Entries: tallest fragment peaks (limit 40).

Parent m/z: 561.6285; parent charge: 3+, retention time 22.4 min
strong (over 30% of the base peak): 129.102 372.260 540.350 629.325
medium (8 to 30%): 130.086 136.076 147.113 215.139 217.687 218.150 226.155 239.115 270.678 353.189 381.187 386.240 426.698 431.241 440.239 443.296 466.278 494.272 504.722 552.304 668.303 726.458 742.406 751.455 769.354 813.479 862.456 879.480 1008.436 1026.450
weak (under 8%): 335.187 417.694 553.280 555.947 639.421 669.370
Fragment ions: {"y1-H2O": 129.102, "y1-NH3": 130.086, "y1": 147.113, "int PK": 226.155, "int HT": 239.115, "y5^2": 270.678, "y3": 372.260, "b8-H2O^2": 426.698, "y4": 443.296, "y5": 540.350, "b5": 553.280, "precursor-NH3^3": 555.947, "y6": 639.421, "b6": 668.303, "y7": 726.458, "b7": 769.354, "y8": 813.479, "b10-H2O": 1026.450}
First choice: SQHTVDTTSSVPAPKK, probability 99%
Mods: none
Monoisotopic mass: 1681.8635 Da
Precursor mass error: +0.1 ppm
Cleavages seen: 10 of 15
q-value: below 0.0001
Protein's organism: Mus musculus
Measured neutral mass: 1681.864 Da
Order not fixed by the main ion series: S1-V5, P14-K15
Probable co-eluting peptide: AATHIPAAGDAK/2 at m/z 561.80, with y2 218.150, b4 381.187, b5 494.272, y7 629.325, y8 742.406

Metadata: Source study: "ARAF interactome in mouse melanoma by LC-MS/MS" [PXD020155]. The biological material was derived from Mus musculus. Protein cleavage by trypsin. The spectra come from Q Exactive HF-X, and fragmentation was by HCD.